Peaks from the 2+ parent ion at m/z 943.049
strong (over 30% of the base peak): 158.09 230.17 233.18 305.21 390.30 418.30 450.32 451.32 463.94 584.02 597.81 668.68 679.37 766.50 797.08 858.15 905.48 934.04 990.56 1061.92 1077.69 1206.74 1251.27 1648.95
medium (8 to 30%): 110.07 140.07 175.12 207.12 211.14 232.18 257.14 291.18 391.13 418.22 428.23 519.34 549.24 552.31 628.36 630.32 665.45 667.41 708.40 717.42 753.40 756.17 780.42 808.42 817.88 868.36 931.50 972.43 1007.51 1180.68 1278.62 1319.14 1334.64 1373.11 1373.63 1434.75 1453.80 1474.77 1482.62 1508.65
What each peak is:
ion	m/z
b1	418.30
y1	451.32
b3	679.37
y7	1077.69
b5	905.48
y8	1206.74
a1	390.30
tag ion	305.21
y4	766.50
parent-H2O++	934.04
a4	780.42
y3	665.45
b4	808.42
b2	519.34
int TC[+57.0215]E	391.13
Suggested sequence: [+304.2071]-ITC[+57.0215]EPITTTLK[+304.2071], 0.99
Modifications: a TMTpro tag on the N-terminus, carbamidomethylation on C3 and a TMTpro tag on K11
Calculated monoisotopic mass: 1884.0887 Da
Matched intensity: 29%
Backbone bonds with an ion: 8 of 10
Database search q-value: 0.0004
Source protein: Sodium channel protein type 7 subunit alpha (SCN7A, Q01118)
Protein positions: 1611-1621
Species: Homo sapiens
Neutral mass: 1884.083 Da

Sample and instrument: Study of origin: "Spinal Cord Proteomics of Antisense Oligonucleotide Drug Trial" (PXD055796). The sample under study is from Homo sapiens. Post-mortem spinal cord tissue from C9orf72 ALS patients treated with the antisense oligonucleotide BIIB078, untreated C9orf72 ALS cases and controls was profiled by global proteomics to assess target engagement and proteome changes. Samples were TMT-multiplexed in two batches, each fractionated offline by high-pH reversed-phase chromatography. Sample conditions: run type: fraction series; material: spinal cord tissue; extract: high-pH reversed-phase peptide fraction; fraction: 05. Protease: trypsin. Which instrument and fragmentation? Orbitrap Astral and HCD.